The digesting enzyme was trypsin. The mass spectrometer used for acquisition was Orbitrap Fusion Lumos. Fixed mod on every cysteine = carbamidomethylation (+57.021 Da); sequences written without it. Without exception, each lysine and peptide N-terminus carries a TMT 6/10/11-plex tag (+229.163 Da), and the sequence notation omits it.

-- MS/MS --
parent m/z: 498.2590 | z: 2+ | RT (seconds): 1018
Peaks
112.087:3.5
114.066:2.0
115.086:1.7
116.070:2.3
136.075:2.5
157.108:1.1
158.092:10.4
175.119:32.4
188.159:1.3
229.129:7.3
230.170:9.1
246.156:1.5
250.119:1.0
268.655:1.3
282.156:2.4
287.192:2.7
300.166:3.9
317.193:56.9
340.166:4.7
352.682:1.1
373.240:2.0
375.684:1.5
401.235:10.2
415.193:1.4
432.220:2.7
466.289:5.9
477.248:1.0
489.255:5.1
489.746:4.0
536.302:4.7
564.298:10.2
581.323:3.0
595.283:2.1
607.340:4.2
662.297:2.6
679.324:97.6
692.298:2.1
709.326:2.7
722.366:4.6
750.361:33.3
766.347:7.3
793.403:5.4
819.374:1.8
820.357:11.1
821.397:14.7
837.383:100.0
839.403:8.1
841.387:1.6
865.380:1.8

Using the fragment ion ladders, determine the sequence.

Precursor m/z 498.2590 at 2+ works out to 994.503 Da neutral mass.

y series, C-terminal end first, starting from the mass of water plus a proton (19.018):
y1 175.119: +156.101 = R
y2 246.156: +71.037 = A
y3 317.193: +71.037 = A
y4 432.220: +115.027 = D
y5 595.283: +163.063 = Y
y6 709.326: +114.043 = N
From: last y ion; to: whole peptide (MH+); difference: 286.18 = G with the terminal +229.16

b series, reading in from the N-terminus, initial value a proton (1.007):
b1 287.192: +286.185 = G with the terminal +229.16
b2 401.235: +114.043 = N
b3 564.298: +163.063 = Y
b4 679.324: +115.026 = D
b5 750.361: +71.037 = A
b6 821.397: +71.036 = A
Step from the last b ion to MH+ less water: 156.10 = R

The peptide that matches is GNYDAAR, with a calculated mass of 994.503 Da.

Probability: 99%
Peak annotations: immonium R-NH3 at 112.087, immonium Y at 136.075, y(1)-H2O+ at 157.108, y(1)-NH3+ at 158.092, y(1)+ at 175.119, y(2)-NH3+ at 229.129, whole tag at 230.170, y(2)+ at 246.156, b(1)+ at 287.192, y(3)-NH3+ at 300.166, y(3)+ at 317.193, a(2)+ at 373.240, b(2)+ at 401.235, y(4)-NH3+ at 415.193, y(4)+ at 432.220, parent-H2O++ at 489.255, parent-NH3++ at 489.746, a(3)+ at 536.302, b(3)+ at 564.298, y(5)+ at 595.283, b(4)-NH3+ at 662.297, b(4)+ at 679.324, y(6)-NH3+ at 692.298, y(6)+ at 709.326, a(5)+ at 722.366, b(5)+ at 750.361, a(6)+ at 793.403, b(6)+ at 821.397